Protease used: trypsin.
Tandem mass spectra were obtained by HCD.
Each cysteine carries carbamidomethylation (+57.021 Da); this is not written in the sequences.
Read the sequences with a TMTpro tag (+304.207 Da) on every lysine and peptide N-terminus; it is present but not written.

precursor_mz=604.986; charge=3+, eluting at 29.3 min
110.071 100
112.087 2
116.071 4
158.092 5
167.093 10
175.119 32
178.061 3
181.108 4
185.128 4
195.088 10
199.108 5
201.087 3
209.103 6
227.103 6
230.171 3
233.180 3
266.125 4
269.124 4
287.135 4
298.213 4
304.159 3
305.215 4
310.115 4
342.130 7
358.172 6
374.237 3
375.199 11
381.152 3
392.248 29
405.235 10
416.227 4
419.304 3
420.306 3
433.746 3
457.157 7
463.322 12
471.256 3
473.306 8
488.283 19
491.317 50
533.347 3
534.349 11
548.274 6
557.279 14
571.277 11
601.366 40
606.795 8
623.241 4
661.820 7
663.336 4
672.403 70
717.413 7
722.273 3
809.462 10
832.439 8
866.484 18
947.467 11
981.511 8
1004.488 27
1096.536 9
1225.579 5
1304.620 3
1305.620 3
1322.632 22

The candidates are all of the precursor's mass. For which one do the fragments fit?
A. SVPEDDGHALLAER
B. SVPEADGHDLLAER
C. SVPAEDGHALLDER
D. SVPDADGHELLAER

A, SVPEDDGHALLAER.

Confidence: 99%
Ion assignments: 175.12 y1, 304.16 y2, 375.20 y3, 488.28 y4, 601.37 y5, 672.40 y6, 809.46 y7, 405.24 y7^2, 866.48 y8, 433.75 y8^2, 981.51 y9, 1096.54 y10, 1225.58 y11, 1322.63 y12, 661.82 y12^2, 392.25 b1, 491.32 b2, 717.41 b4, 832.44 b5, 947.47 b6, 1004.49 b7, 571.28 b8^2, 606.80 b9^2, 663.34 b10^2, 158.09 y1-NH3, 287.14 y2-NH3, 358.17 y3-NH3, 471.26 y4-NH3, 1304.62 y12-H2O, 473.31 b2-H2O, 463.32 a2, 167.09 int. GH-CO, 181.11 int. HA-CO, 185.13 int. AL, 195.09 int. GH, 199.11 int. PE-CO, 201.09 int. AE, 209.10 int. HA, 227.10 int. PE, 266.13 int. GHA, 298.21 int. ALL, 310.12 int. DGH, 342.13 int. PED, 381.15 int. DGHA, 457.16 int. PEDD, 110.07 imm. H, 112.09 imm. R-NH3, 305.22 tag ion, 1305.62 y12-H2O isotope